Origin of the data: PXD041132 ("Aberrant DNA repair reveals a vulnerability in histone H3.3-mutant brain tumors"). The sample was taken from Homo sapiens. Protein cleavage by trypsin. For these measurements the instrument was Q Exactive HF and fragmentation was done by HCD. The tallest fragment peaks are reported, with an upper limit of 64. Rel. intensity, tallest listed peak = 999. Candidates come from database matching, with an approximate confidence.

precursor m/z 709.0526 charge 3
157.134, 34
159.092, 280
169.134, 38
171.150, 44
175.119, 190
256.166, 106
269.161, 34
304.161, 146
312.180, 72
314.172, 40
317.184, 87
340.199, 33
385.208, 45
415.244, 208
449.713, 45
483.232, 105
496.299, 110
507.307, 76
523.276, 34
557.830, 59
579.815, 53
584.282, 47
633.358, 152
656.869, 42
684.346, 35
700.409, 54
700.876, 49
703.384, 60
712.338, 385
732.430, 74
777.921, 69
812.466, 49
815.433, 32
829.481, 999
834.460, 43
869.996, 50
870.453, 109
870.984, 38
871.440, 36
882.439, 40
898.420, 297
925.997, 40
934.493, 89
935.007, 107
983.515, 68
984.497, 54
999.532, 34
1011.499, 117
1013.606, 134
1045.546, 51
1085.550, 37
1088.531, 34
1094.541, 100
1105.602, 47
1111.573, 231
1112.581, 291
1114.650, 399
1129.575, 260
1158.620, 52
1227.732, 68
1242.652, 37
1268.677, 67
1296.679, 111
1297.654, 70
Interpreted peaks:
mz,ion
159.092,W immonium
175.119,y1+
312.180,y2+
317.184,y4++
415.244,y6++
449.713,b7++
483.232,b4+
496.299,y3+
507.307,y7++
557.830,y8++
584.282,b5+
633.358,y4+
684.346,a6+
703.384,parent-NH3+++
712.338,b6+
732.430,y5+
812.466,y6-NH3+
815.433,b13++
829.481,y6+
898.420,b7+
983.515,a8+
1011.499,b8+
1013.606,y7+
1094.541,b9-H2O+
1114.650,y8+
1227.732,y9+
1268.677,a10+
1296.679,b10+
ID: RNPDTQWITK(prop)PVHK(prop)HR, 90%
Mods: propionylation on K10 and propionylation on K14; Chemical formula: C95H149N31O25; Monoisotopic mass: 2124.1341 Da; Precursor mass error: +0.9 ppm; Share of listed intensity explained: 63%; Bonds covered: 12 of 15; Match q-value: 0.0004; From protein: Large ribosomal subunit protein eL15 (RPL15, P61313); Location: 144-159; Protein's organism: Homo sapiens; Observed mass: 2124.136 Da; Order taken from the database: R1-D4